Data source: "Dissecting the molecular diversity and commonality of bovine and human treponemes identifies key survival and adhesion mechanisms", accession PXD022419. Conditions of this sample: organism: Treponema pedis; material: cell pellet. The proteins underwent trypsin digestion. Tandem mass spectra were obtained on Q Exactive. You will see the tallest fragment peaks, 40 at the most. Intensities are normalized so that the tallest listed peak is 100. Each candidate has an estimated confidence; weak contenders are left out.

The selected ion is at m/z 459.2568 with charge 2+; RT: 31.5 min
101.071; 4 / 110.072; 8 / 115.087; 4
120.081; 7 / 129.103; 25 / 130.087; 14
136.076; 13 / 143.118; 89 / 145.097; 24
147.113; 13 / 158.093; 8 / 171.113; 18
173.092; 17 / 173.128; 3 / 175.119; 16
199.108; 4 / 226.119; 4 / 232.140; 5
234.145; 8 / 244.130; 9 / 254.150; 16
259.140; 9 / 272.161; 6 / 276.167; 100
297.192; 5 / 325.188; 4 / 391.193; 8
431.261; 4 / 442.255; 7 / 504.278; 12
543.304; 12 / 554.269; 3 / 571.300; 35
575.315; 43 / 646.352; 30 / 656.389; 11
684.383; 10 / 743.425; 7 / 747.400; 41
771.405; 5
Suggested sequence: GITAALDTR
Est. probability: 0.99
Mods: none; Formula: C38H68N12O14; Calculated mass: 916.4978 Da; Mass error: +1.4 ppm; Backbone bonds with an ion: 7 of 8; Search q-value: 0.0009; Protein: Histidine ammonia-lyase (hutH, S6A4L1); Location: 234-242; Precursor neutral mass: 916.499 Da; Residues whose order the peaks leave open: G1-I2
Peaks accounted for:
ion	m/z
y1 +R	175.119
y2 +T	276.167
y3 +D	391.193
y4 +L	504.278
y5 +A	575.315
y6 +A	646.352
y7 +T	747.400
b2 +GI	171.113
b3 +T	272.161
y1-NH3	158.093
y2-NH3	259.140
y4-NH3²⁺	244.130
b3-H2O	254.150
b4-H2O	325.188
a2	143.118
TA-CO internal	145.097
TA internal	173.092